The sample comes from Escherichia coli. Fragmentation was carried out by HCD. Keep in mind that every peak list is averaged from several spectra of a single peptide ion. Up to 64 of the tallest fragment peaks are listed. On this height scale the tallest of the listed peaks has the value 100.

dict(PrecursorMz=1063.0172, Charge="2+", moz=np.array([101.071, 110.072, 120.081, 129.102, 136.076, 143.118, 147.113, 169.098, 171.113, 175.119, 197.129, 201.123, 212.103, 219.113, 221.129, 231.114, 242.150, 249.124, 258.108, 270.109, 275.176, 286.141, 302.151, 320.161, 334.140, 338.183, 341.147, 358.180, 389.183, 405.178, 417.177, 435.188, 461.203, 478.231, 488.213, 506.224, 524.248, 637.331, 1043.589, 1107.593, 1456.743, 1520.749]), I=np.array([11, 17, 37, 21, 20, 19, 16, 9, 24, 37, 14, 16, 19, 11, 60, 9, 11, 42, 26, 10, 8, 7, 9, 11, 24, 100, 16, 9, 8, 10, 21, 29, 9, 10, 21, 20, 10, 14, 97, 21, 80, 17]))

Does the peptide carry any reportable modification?
Yes, report oxidation on M13.

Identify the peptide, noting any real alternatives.
1. TFADAVPNSDPLM(+15.99)ILADYR, near certain, 99%

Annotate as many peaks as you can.
* 120.081 = immonium F
* 136.076 = immonium Y
* 143.118 = int AV-28
* 171.113 = int AV
* 175.119 = y1
* 197.129 = int VP
* 212.103 = int PN
* 219.113 = int FA
* 221.129 = a2
* 231.114 = b2-18
* 249.124 = b2
* 258.108 = int ADA
* 286.141 = int DAV
* 302.151 = b3-18
* 320.161 = b3
* 334.140 = int FAD
* 338.183 = y2
* 358.180 = int PLM(+15.99)
* 405.178 = int FADA
* 417.177 = b4-18
* 435.188 = b4
* 478.231 = a5
* 488.213 = b5-18
* 506.224 = b5
* 524.248 = y4
* 637.331 = y5
* 1043.589 = y9-64
* 1107.593 = y9
* 1456.743 = y13-64
* 1520.749 = y13

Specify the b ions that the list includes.
b2, b3, b4 and b5.

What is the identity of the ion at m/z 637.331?
The peak at m/z 637.331 comes from y5, that is, the last 5 residues (LADYR), charge 1+.

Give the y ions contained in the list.
y1, y2, y4, y5, y9 and y13.